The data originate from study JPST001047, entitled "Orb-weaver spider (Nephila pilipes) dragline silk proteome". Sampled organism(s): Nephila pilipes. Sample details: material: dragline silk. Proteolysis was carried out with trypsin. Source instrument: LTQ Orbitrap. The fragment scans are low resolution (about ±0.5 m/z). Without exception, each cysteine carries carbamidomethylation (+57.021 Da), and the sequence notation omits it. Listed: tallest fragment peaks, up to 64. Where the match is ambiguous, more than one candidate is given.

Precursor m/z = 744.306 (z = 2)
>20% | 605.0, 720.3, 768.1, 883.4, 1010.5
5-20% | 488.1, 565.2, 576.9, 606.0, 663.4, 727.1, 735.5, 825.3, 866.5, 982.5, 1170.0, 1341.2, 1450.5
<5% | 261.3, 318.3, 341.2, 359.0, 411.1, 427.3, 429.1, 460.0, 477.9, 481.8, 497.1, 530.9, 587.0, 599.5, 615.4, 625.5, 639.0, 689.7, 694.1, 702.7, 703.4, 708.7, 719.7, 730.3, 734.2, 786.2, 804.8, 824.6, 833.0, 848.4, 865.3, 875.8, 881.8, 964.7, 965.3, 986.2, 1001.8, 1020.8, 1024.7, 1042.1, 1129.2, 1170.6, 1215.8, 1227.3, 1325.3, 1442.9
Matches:
1. CQ[Ammonia-loss]SFVYGGCQGNK, probability 0.75
Neutral mass: 1486.597 Da
Matched peaks: 883.4 [y8]; 605.0 [b5]; 720.3 [y7]; 768.1 [b6]; 488.1 [b4-H2O]; 982.5 [y9]; 663.4 [y6]; 1341.2 [b12]; 825.3 [b7]; 565.2 [y10 2+]; 1042.1 [b9]; 965.3 [y9-NH3]; 1227.3 [b11]; 1129.2 [y10]; 477.9 [a4]; 359.0 [b3]; 587.0 [b5-H2O]